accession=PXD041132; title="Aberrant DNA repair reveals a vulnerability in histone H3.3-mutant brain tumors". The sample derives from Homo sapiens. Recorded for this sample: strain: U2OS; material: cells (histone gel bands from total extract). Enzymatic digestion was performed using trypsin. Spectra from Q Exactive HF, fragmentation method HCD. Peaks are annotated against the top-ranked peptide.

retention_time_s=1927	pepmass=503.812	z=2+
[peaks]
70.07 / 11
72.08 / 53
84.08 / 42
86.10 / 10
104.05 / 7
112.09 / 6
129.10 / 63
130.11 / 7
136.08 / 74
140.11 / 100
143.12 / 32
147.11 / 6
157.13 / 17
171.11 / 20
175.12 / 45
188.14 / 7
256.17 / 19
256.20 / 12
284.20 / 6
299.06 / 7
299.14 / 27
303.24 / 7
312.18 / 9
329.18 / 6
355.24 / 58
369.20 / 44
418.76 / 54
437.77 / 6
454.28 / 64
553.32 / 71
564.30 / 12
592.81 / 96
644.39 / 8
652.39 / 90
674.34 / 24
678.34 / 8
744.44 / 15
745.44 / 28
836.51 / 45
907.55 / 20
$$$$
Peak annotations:
m/z 175.12: y(1) +R
m/z 312.18: y(2) +H
m/z 369.20: y(3) +G
m/z 553.32: y(4) +K[Propionyl]
m/z 652.39: y(5) +V
m/z 836.51: y(6) +K[Propionyl]
m/z 418.76: y(6) 2+
m/z 907.55: y(7) +A
m/z 454.28: y(7) 2+
m/z 171.11: b(2) +VA
m/z 355.24: b(3) +K[Propionyl]
m/z 143.12: a(2)
m/z 256.17: internal-AK[Propionyl]
m/z 256.20: internal-K[Propionyl]V-CO
m/z 284.20: internal-K[Propionyl]V
m/z 72.08: immonium V
m/z 112.09: immonium R-NH3
Sequence: VAK[Propionyl]VK[Propionyl]GHR [90%]
Mods: propionylation on K3 and propionylation on K5
Elemental formula: C45H79N15O11
Monoisotopic mass: 1005.6083 Da
Intensity explained: 52%
Bonds covered: 7 of 7
Observed mass: 1005.609 Da
Residues whose order the peaks leave open: none